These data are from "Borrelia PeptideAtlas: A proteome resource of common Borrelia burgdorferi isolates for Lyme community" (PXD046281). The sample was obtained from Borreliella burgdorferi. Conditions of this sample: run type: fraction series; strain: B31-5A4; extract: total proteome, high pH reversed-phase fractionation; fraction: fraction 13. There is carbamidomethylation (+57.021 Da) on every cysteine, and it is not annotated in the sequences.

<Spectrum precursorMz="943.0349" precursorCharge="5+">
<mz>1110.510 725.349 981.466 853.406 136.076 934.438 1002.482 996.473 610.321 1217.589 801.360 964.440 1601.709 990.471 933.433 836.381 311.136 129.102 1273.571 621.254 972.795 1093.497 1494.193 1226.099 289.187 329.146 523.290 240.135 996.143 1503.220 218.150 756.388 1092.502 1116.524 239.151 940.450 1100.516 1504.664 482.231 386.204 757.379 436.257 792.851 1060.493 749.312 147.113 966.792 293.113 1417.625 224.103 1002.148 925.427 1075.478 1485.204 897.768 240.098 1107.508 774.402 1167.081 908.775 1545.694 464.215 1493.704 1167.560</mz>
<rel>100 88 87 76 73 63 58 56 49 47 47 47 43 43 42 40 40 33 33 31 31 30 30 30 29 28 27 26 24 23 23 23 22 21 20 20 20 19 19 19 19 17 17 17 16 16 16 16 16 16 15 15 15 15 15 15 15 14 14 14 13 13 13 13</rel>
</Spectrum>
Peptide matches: no confident match
Observed mass: 4710.138 Da